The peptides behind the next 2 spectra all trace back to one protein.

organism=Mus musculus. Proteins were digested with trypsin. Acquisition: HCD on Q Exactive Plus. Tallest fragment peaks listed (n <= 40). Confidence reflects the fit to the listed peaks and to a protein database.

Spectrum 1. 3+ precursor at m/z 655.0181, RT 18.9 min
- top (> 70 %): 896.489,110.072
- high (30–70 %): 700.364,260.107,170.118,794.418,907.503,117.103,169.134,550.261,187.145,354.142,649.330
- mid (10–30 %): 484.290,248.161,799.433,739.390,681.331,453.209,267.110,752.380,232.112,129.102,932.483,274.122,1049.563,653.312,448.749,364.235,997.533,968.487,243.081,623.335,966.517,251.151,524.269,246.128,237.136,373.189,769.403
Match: VC[+57.0215]LLHEK[+86.0368]TPVSEHVTK, 90%
Peak assignments:
110.072: imm. H
129.102: y1-H2O
232.112: a2
237.136: HV internal
246.128: C[+57.0215]L-CO internal
248.161: y2
251.151: LH internal
260.107: b2
267.110: HE internal
274.122: C[+57.0215]L internal
354.142: SEH internal
364.235: LLH internal
373.189: b3
448.749: y8(2+)
453.209: VSEH internal
484.290: y4
524.269: C[+57.0215]LLH internal
550.261: PVSEH internal
623.335: b5
649.330: PVSEHV internal
700.364: y6
739.390: y12(2+)
752.380: b6
799.433: y7
896.489: y8
932.483: y15(2+)
966.517: b7
997.533: y9

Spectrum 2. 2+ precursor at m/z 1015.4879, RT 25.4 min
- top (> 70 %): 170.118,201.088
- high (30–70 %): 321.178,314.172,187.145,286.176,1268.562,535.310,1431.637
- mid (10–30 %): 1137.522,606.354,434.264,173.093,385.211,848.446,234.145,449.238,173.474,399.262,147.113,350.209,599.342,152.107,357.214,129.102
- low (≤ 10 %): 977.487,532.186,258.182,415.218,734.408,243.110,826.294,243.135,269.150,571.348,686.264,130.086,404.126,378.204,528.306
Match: AELAK[+86.0368]YMC[+57.0215]ENQATISSK, 90%
Peak assignments:
129.102: y1-H2O
130.086: y1-NH3
147.113: y1
173.093: a2
201.088: b2
234.145: y2
243.110: NQ internal
243.135: EL internal
286.176: a3
314.172: b3
321.178: y3
350.209: K[+86.0368]Y-CO internal
357.214: a4
378.204: K[+86.0368]Y internal
385.211: b4
399.262: LAK[+86.0368] internal
404.126: C[+57.0215]EN internal
434.264: y4
449.238: AK[+86.0368]Y internal
528.306: ELAK[+86.0368] internal
532.186: C[+57.0215]ENQ internal
535.310: y5
571.348: a5
599.342: b5
606.354: y6
734.408: y7
848.446: y8
977.487: y9
1137.522: y10
1268.562: y11
1431.637: y12

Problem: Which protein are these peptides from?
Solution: Albumin (Alb, P07724).

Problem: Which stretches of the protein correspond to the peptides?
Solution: AELAKYMCENQATISSK (282-298), VCLLHEKTPVSEHVTK (484-499).

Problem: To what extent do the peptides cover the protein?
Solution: Sequence coverage is 5% (33 of 608 residues).